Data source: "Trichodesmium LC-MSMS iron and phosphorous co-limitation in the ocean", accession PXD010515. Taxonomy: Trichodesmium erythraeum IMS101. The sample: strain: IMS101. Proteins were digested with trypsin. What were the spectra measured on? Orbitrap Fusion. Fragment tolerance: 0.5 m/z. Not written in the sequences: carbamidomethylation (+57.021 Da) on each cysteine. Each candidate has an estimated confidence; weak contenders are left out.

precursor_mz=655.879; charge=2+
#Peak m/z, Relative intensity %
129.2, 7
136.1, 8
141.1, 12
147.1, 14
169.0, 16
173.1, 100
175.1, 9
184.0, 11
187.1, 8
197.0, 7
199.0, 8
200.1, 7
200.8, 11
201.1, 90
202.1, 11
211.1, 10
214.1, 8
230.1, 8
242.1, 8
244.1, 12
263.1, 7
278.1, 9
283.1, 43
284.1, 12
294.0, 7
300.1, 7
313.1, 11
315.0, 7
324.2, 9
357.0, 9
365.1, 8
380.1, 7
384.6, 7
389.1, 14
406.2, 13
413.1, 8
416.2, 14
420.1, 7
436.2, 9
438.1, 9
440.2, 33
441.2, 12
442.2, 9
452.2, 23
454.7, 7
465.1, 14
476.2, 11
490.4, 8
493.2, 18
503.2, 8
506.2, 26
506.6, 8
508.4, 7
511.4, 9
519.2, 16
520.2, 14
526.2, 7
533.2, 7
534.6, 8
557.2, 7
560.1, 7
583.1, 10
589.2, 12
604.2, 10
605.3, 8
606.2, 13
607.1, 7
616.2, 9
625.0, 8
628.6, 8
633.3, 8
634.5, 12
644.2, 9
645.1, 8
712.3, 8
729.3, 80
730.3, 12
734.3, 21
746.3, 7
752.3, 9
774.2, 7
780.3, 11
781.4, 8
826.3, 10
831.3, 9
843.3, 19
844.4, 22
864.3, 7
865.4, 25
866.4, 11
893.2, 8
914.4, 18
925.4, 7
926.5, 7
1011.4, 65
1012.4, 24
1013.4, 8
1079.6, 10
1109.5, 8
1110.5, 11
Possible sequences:
1) TVVPANPLIQMK [99%]
Intensity explained: 41%; Cleavages seen: 9 of 11; Protein: Geranylgeranyl reductase (Tery_1823, Q114J4); Protein positions: 378-389
Peak labels: 147.1 = y(1), 173.1 = a(2), 201.1 = b(2), 278.1 = y(2), 300.1 = b(3), 380.1 = b(4)-NH3, 389.1 = y(3)-NH3, 406.2 = y(3), 440.2 = a(5), 506.2 = y(9)^2, 519.2 = y(4), 712.3 = y(6)-NH3, 729.3 = y(6), 730.3 = y(6) isotope, 843.3 = y(7), 914.4 = y(8), 1011.4 = y(9), 1012.4 = y(9) isotope, 1110.5 = y(10)